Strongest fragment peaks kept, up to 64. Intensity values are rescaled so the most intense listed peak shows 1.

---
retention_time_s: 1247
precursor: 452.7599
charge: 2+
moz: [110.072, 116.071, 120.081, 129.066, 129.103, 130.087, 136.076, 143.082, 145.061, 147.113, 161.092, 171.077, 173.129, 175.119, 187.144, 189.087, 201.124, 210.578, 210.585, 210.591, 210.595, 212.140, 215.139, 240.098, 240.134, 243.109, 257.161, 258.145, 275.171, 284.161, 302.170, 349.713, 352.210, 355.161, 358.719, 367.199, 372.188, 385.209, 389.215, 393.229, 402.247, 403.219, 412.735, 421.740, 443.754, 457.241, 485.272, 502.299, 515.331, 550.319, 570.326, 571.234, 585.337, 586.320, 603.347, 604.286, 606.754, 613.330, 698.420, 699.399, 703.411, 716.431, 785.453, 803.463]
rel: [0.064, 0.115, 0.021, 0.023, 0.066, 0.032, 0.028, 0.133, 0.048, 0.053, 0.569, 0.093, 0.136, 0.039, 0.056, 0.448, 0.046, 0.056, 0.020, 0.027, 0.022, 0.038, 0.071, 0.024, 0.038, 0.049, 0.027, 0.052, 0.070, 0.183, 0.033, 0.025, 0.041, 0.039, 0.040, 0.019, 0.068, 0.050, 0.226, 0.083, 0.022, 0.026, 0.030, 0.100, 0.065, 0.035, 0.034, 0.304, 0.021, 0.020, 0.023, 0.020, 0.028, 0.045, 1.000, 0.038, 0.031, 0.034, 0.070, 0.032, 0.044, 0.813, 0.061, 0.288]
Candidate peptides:
  TSLTLNQK (confidence 0.99)
Modifications: none
Precursor error: +3.0 ppm
Backbone bonds with an ion: 7 of 7
Protein match: Tigger transposable element-derived protein 1 (TIGD1, Q96MW7)
Measured neutral mass: 903.505 Da
Labelled peaks: 603.347 -> y5+, 716.431 -> y6+, 161.092 -> a2+, 189.087 -> b2+, 502.299 -> y4+, 803.463 -> y7+, 389.215 -> y3+, 284.161 -> b3-H2O+, 173.129 -> internal SL-CO, 171.077 -> b2-H2O+, 393.229 -> y7-H2O++, 215.139 -> internal LT, 698.420 -> y6-H2O+, 275.171 -> y2+, 372.188 -> y3-NH3+, 129.103 -> y1-H2O+, 443.754 -> prec-H2O++, 785.453 -> y7-H2O+, 187.144 -> internal LT-CO, 147.113 -> y1+, 258.145 -> y2-NH3+, 385.209 -> b4-H2O+, 243.109 -> internal NQ, 201.124 -> internal SL, 586.320 -> y5-NH3+, 358.719 -> y6++, 457.241 -> internal TLNQ, 485.272 -> y4-NH3+, 302.170 -> b3+, 130.087 -> y1-NH3+, 699.399 -> y6-NH3+, 585.337 -> y5-H2O+, 257.161 -> y2-H2O+, 403.219 -> b4+, 349.713 -> y6-H2O++

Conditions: organism=Homo sapiens. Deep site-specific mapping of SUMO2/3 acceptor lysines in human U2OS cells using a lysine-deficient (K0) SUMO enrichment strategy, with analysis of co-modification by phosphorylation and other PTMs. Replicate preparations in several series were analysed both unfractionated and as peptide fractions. Experimental condition: strain: U2OS; material: cells; method: Q Exactive HF; fraction: F3. The proteins underwent trypsin digestion. Fragmentation method: HCD.